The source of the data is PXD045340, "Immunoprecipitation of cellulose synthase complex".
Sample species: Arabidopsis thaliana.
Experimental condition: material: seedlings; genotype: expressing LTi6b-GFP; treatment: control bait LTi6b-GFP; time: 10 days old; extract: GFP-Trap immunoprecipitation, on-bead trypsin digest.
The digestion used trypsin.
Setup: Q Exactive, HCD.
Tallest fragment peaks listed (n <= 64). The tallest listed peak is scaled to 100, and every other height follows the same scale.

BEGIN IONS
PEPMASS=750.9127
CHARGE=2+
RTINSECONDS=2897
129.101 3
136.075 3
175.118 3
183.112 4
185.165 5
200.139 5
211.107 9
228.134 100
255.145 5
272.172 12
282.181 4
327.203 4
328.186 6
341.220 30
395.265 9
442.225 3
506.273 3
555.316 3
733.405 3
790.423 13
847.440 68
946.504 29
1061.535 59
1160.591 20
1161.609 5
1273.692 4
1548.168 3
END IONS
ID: INLVDVGGGGLFSPR (99%)
Formula: C67H109N19O20
Monoisotopic mass: 1499.8096 Da
Error: +0.8 ppm
Backbone bonds with an ion: 10 of 14
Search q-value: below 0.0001
Peak assignments: y1 175.12, y2 272.17, y4 506.27, y7 733.41, y8 790.42, y9 847.44, y10 946.50, y11 1061.54, y12 1160.59, y13 1273.69, b2 228.13, b3 341.22, b5 555.32, y2-NH3 255.15, b2-NH3 211.11, a2 200.14, int NLV 327.20, int LVD 328.19